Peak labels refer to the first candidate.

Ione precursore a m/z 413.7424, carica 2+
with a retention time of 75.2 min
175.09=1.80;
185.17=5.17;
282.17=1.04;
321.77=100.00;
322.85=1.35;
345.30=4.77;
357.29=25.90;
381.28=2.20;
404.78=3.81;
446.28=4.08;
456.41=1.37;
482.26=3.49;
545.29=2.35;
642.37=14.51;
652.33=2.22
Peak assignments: 175.09 [y1], 185.17 [b2], 282.17 [b3], 321.77 [y6++], 345.30 [y3], 357.29 [y7++], 381.28 [b4], 404.78 [parent-H2O++], 446.28 [y4], 482.26 [b5], 545.29 [y5], 642.37 [y6], 652.33 [b7]
ID: [Acetyl]-AAPVTGLR (firm, 99%)
Modified residues: acetylation on the N-terminus | Molecular formula: C36H63N11O11 | Calculated monoisotopic mass: 825.4709 Da | Matched intensity: 98% | Bonds covered: 6 of 7 | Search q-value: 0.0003 | From protein: DNA-directed RNA polymerase I subunit RPA43 (PAPYR_10513, A0ABQ8U8G3) | Neutral mass: 825.470 Da

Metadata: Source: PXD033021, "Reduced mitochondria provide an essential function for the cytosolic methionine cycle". Sample from Paratrimastix pyriformis. Sample conditions: material: cells; tmt channels: differential centrifugation subcellular fractions (LOPIT). Peptides were produced with trypsin as the protease. The peptide ions were fragmented by CID; the mass spectrometer was Orbitrap Fusion. Fragments were measured at unit resolution, so match them within 0.5 m/z.